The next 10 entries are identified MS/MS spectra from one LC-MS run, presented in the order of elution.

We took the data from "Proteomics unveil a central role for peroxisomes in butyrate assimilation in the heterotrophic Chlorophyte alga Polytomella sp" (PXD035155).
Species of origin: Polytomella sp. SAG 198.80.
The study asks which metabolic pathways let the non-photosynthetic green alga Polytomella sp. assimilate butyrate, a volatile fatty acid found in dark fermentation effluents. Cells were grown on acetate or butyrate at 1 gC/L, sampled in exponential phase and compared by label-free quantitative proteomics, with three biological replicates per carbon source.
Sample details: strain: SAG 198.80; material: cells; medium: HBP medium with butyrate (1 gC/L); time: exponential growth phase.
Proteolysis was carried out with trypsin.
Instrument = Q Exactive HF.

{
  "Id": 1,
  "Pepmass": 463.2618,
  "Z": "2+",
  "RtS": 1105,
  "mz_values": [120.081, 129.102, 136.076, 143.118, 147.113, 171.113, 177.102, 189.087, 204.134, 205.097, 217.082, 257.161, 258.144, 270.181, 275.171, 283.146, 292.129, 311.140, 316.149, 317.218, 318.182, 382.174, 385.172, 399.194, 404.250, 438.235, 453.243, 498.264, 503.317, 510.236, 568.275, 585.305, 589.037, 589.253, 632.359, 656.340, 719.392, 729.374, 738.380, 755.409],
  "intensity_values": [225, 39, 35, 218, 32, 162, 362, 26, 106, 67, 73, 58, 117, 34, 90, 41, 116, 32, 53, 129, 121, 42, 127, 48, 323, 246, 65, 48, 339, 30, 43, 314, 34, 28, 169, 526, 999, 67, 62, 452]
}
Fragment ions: 147.113: y1; 275.171: y2; 438.235: y3; 585.305: y4; 656.340: y5; 755.409: y6; 171.113: b2; 270.181: b3; 129.102: y1-H2O; 257.161: y2-H2O; 258.144: y2-NH3; 568.275: y4-NH3; 738.380: y6-NH3; 143.118: a2; 283.146: internal FY-CO; 311.140: internal FY; 318.182: internal VAF; 382.174: internal AFY; 510.236: internal AFYQ; 120.081: imm(F); 136.076: imm(Y)
Possible identities:
- AVVAFYQK (prob. 0.99)
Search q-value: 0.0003
Likely co-fragmented peptide: GFSEVSLGK, 2+, precursor 462.25. Ions: 204.134: y2; 205.097: b2; 292.129: b3; 317.218: y3; 404.250: y4; 503.317: y5; 632.359: y6; 719.392: y7

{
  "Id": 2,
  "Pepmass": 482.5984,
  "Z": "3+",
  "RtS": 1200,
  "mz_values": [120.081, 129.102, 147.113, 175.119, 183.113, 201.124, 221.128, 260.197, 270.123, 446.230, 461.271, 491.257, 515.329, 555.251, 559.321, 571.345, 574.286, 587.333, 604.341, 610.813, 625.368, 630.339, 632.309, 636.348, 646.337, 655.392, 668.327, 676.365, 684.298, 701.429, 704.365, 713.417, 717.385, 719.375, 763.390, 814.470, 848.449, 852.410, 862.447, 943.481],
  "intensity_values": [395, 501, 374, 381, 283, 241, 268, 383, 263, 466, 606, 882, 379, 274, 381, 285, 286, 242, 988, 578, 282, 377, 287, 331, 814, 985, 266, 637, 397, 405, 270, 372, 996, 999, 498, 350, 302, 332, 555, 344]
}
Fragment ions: 175.119: y1; 491.257: y4; 604.341: y5; 814.470: y7; 632.309: b5
Possible identities:
- TKC[+57.0215]ELPLITQSR (prob. 0.90)
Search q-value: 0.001

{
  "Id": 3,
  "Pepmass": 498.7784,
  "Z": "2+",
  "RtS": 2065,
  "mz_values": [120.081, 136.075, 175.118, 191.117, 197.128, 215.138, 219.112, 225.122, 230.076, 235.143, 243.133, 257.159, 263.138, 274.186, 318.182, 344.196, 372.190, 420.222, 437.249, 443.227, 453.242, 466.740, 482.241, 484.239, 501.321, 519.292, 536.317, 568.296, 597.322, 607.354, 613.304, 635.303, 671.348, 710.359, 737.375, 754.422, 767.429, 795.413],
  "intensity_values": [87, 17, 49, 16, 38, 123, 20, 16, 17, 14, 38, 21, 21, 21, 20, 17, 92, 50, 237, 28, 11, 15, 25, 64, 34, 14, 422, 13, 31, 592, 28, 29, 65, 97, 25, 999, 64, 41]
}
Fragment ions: 175.118: y1; 274.186: y2; 437.249: y3; 536.317: y4; 607.354: y5; 754.422: y6; 243.133: b2; 257.159: y2-NH3; 420.222: y3-NH3; 519.292: y4-NH3; 225.122: b2-H2O; 372.190: b3-H2O; 443.227: b4-H2O; 215.138: a2; 191.117: internal FA-CO; 219.112: internal FA; 235.143: internal VY-CO; 263.138: internal VY; 318.182: internal FAV; 120.081: imm(F); 136.075: imm(Y)
Possible identities:
- ELFAVYVR (prob. 0.99)
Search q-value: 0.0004

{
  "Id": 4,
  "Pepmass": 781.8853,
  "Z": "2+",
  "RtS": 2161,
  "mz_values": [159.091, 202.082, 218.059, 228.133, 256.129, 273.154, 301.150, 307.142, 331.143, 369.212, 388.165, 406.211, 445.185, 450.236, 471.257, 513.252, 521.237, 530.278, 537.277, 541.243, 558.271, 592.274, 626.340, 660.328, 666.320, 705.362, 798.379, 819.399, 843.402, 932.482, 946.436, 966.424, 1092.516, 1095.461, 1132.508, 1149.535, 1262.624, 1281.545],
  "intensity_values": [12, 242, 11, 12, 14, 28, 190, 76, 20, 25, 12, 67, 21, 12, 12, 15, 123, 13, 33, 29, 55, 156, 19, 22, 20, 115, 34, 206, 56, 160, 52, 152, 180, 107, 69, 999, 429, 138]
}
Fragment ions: 307.142: y2; 406.211: y3; 521.237: y4; 592.274: y5; 705.362: y6; 819.399: y7; 932.482: y8; 1092.516: y9; 1149.535: y10; 1262.624: y11; 202.082: b2; 301.150: b3; 471.257: b5; 1132.508: y10-NH3; 273.154: a3; 218.059: internal GC[+57.0215]; 228.133: internal LN; 331.143: internal IGC[+57.0215]; 388.165: internal C[+57.0215]LN; 445.185: internal GC[+57.0215]LN
Possible identities:
- SNVIGC[+57.0215]LNLADVC[+57.0215]K (prob. 0.99)
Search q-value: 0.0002

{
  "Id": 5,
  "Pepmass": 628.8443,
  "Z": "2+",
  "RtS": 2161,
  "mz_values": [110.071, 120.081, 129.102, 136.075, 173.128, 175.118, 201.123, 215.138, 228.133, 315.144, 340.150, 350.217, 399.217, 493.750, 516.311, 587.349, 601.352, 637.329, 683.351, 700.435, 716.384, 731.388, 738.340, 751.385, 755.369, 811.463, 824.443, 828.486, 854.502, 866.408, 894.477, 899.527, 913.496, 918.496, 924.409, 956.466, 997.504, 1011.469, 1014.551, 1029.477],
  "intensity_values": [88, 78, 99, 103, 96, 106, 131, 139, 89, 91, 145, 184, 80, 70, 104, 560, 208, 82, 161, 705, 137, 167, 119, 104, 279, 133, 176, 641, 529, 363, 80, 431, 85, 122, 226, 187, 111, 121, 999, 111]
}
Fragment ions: 175.118: y1; 516.311: y4; 587.349: y5; 700.435: y6; 828.486: y7; 899.527: y8; 1014.551: y9; 811.463: y7-NH3; 340.150: b3-H2O; 215.138: a2
Possible identities:
- ELDAQLAEIVR (prob. 0.99)
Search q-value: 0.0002

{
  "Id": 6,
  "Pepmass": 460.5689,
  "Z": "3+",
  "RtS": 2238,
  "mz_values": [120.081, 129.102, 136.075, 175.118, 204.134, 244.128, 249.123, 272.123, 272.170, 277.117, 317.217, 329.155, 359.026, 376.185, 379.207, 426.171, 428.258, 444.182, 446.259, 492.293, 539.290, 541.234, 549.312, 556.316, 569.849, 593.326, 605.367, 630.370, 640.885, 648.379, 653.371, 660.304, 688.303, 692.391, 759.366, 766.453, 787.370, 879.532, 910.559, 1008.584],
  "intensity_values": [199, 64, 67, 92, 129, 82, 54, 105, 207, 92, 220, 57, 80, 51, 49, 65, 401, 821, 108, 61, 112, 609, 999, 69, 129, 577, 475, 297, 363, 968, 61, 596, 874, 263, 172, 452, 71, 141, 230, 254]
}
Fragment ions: 204.134: y2; 317.217: y3; 446.259: y4; 593.326: y5; 692.391: y6; 329.155: b3; 444.182: b4; 541.234: b5; 688.303: b6; 787.370: b7; 129.102: y1-H2O; 426.171: b4-H2O; 660.304: a6; 249.123: internal FE-CO; 277.117: internal FE; 376.185: internal VFE; 120.081: imm(F)
Possible identities:
- DRGDPFVFELGK (prob. 0.99)
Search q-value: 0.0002

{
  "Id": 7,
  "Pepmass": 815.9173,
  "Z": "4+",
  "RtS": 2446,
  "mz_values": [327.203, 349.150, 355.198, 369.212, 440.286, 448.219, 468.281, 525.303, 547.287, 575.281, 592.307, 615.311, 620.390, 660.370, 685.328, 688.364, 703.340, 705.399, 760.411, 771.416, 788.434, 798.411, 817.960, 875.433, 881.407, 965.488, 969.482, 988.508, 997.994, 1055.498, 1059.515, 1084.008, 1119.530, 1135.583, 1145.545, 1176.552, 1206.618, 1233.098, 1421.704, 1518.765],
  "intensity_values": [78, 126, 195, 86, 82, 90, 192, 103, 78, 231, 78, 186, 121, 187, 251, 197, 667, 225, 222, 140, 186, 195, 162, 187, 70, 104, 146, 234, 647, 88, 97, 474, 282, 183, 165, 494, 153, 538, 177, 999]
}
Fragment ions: 760.411: y6; 875.433: y7; 988.508: y8; 1135.583: y9; 1206.618: y10; 1421.704: y12; 1518.765: y13; 969.482: y17²⁺; 997.994: y18²⁺; 1055.498: y19²⁺; 1084.008: y20²⁺; 1119.530: y21²⁺; 1176.552: y22²⁺; 1233.098: y23²⁺; 355.198: internal ASVP
Possible identities:
- AASVASVPILNAGDGPGQHPSQAFLDAYTIHR (prob. 0.90)
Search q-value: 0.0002

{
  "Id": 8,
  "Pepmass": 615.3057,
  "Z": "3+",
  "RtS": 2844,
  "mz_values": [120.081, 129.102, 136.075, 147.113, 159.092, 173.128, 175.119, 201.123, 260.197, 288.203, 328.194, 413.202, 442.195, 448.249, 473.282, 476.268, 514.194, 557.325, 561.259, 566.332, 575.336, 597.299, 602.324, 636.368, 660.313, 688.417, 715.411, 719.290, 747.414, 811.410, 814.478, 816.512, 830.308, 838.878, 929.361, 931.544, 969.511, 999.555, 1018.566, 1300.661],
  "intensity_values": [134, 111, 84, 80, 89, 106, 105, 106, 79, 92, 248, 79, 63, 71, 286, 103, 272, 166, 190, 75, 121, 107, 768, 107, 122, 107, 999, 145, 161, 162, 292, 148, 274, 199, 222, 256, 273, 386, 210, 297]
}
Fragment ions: 175.119: y1; 288.203: y2; 473.282: y4; 602.324: y5; 715.411: y6; 814.478: y7; 999.555: y9; 201.123: b2; 413.202: b4; 173.128: a2; 514.194: internal PDWD; 159.092: imm(W)
Possible identities:
- VTPDWDMGQVLEGQLR (prob. 0.99)
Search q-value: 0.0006

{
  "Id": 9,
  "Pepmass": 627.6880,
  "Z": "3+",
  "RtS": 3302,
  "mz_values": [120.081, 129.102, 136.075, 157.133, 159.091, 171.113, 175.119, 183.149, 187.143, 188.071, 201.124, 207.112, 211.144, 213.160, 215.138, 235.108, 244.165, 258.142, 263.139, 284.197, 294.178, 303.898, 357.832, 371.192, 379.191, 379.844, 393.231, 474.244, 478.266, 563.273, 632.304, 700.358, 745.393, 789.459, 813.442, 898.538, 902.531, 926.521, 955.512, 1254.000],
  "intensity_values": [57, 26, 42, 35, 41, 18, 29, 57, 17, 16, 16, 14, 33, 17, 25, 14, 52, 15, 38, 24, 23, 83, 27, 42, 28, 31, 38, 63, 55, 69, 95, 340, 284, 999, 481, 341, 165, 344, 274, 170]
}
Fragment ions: 244.165: y2; 632.304: y5; 745.393: y6; 955.512: y8; 478.266: y8²⁺; 700.358: b6; 813.442: b7; 926.521: b8; 129.102: y1-H2O; 215.138: a2; 183.149: internal LP-CO; 211.144: internal LP; 371.192: internal LEQ
Possible identities:
- IESVRDLLPILEQMPK (prob. 0.90)
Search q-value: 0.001

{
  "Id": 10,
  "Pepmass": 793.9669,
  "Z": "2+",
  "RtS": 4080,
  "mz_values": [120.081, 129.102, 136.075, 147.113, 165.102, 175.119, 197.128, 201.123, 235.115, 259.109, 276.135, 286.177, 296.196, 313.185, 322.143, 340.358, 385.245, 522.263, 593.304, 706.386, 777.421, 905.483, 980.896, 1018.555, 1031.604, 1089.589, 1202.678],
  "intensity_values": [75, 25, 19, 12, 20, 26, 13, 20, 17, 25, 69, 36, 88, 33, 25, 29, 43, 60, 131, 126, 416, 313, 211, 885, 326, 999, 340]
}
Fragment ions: 175.119: y1; 522.263: y4; 593.304: y5; 706.386: y6; 777.421: y7; 905.483: y8; 1018.555: y9; 1089.589: y10; 1202.678: y11; 201.123: b2; 385.245: b4; 296.196: b3-H2O; 286.177: internal TLA; 313.185: internal ALQ; 120.081: imm(F)
Possible identities:
- VTLALALQALAEAFR (prob. 0.99)
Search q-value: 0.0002